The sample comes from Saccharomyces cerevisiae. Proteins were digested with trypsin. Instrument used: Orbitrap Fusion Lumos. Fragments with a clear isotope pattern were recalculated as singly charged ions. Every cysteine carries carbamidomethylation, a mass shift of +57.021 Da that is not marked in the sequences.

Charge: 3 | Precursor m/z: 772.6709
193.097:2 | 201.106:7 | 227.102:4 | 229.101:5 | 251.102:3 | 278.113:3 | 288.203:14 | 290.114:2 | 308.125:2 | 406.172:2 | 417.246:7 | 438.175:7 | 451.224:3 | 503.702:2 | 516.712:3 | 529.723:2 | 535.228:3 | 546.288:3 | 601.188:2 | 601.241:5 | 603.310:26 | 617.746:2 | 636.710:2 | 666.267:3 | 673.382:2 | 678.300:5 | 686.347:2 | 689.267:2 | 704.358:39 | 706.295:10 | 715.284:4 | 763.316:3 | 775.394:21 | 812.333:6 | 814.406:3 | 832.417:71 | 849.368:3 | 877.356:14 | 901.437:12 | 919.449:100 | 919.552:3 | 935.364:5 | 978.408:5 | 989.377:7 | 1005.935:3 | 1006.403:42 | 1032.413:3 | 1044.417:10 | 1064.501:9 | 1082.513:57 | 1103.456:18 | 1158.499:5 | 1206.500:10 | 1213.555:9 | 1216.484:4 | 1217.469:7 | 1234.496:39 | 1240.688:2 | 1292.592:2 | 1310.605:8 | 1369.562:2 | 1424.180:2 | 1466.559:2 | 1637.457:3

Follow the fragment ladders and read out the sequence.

A precursor at m/z 772.6709 with charge 3+ means a neutral mass of 2314.991 Da.

The y ions, taken from the C-terminus, build up from water plus a proton (19.018):
y2 288.203: +269.185 = a gap (could be L/I + R, in either order)
y3 417.246: +129.043 = E
y4 546.288: +129.042 = E
y5 603.310: +57.022 = G
y6 704.358: +101.048 = T
y7 775.394: +71.036 = A
y8 832.417: +57.023 = G
y9 919.449: +87.032 = S
y10 1082.513: +163.064 = Y
y11 1213.555: +131.042 = M
y12 1310.605: +97.050 = P
From the last y ion up to MH+: 1005.39 = residues left unassigned

From the N-terminus, the b series, with one proton (1.007) as its origin:
b 406.172: +405.165 = residues left unassigned
b 706.295: +300.123 = a gap (could be H + Y, or N + W, in either order)
b 763.316: +57.021 = G
b 877.356: +114.040 = N
b 1006.403: +129.047 = E
b 1103.456: +97.053 = P
b 1234.496: +131.040 = M

These singly charged ions give only part of the sequence: {405.165}{300.123}GNEPMYSGATGEE{269.185}.

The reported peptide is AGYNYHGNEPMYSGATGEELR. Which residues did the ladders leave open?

The gap of 405.165 is AGYN, calculated 405.165.
The gap of 300.123 is YH, calculated 300.122.
The gap of 269.185 is LR, calculated 269.185.
Whole peptide: calculated 2314.991 Da, measured 2314.991.

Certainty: 99%
Annotation: 919.449 y9 | 832.417 y8 | 1082.513 y10 | 1006.403 b9 | 1234.496 b11 | 704.358 y6 | 603.310 y5 | 775.394 y7 | 1103.456 b10 | 288.203 y2 | 877.356 b8 | 901.437 y9-H2O | 706.295 b6 | 1206.500 a11 | 1213.555 y11 | 1064.501 y10-H2O | 1310.605 y12 | 1217.469 b11-NH3 | 201.106 int(PM-CO) | 989.377 b9-NH3 | 438.175 int(HGNE) | 417.246 y3 | 229.101 int(PM) | 678.300 a6 | 978.408 a9 | 1158.499 precursor(2+) | 227.102 int(EP) | 1216.484 b11-H2O | 763.316 b7 | 814.406 y8-H2O | 251.102 int(YS) | 546.288 y4 | 451.224 y9-H2O(2+) | 849.368 a8 | 278.113 int(YN) | 686.347 y6-H2O | 617.746 b11(2+) | 290.114 int(YSG-H2O) | 1292.592 y12-H2O | 503.702 b9(2+) | 406.172 b4 | 308.125 int(YSG) | 689.267 b6-NH3